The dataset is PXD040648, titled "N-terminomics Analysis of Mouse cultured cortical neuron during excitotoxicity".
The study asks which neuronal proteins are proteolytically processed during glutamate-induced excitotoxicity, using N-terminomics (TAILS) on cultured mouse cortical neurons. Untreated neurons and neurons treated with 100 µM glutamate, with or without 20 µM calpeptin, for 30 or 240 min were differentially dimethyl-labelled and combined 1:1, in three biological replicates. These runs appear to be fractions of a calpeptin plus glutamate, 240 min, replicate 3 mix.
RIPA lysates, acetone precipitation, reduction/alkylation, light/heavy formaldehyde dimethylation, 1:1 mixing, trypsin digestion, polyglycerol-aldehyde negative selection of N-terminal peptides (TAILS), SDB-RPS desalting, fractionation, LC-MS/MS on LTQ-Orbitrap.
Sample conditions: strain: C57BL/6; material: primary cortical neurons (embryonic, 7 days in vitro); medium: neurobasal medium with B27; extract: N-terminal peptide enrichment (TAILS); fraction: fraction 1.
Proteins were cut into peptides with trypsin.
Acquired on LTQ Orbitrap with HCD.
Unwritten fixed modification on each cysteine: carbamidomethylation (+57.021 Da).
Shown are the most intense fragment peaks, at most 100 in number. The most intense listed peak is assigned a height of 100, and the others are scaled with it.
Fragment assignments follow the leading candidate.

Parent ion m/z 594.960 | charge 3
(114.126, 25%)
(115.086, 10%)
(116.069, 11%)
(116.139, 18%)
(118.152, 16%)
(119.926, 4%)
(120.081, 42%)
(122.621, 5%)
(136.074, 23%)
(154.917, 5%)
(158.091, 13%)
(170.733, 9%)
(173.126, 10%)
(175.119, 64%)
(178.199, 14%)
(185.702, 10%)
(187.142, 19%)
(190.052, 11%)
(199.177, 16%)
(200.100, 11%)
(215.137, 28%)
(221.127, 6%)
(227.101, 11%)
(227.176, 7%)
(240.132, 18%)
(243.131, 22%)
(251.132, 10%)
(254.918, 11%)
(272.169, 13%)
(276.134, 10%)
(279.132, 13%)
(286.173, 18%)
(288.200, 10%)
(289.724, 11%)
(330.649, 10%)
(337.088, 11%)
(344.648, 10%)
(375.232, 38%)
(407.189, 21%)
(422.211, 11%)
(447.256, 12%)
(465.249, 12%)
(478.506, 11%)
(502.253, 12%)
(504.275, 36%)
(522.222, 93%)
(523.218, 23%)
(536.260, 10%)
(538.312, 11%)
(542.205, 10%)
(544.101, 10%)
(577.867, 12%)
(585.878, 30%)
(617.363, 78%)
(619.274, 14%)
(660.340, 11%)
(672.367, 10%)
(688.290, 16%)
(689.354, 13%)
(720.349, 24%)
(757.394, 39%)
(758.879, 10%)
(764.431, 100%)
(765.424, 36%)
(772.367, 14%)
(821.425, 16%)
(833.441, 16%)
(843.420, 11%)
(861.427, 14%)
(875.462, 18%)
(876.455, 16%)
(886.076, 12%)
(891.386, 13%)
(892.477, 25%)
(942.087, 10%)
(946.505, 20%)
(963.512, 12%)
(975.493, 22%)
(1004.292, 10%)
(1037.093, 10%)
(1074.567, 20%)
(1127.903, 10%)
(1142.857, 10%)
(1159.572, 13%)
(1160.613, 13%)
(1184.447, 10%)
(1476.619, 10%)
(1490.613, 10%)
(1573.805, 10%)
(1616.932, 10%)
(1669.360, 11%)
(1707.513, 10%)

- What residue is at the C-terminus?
  Arginine, R.

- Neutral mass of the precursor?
  Applying (m/z − 1.00728) × 3 yields 1781.858 Da.

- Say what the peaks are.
  175.119	y1 +R
288.200	y2 +I
375.232	y3 +S
504.275	y4 +E
617.363	y5 +L
764.431	y6 +F
892.477	y7 +Q
963.512	y8 +A
116.069	b1 +(+28.03)-S
279.132	b2 +Y
407.189	b3 +Q
522.222	b4 +D
619.274	b5 +P
891.386	b8 +SNA
158.091	y1-17
875.462	y7-17
946.505	y8-17
688.290	b6-18
200.100	int. AQ
215.137	int. LE-28
243.131	int. LE
276.134	int. QF
120.081	immonium F
136.074	immonium Y

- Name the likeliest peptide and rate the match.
  (+28.03)-SYQDPSNAQFLESIR [probable]

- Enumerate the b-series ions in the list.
  b1, b2, b3, b4, b5 and b8.

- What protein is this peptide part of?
  NSFL1 cofactor p47 (Nsfl1c, Q9CZ44), residues 200 to 214.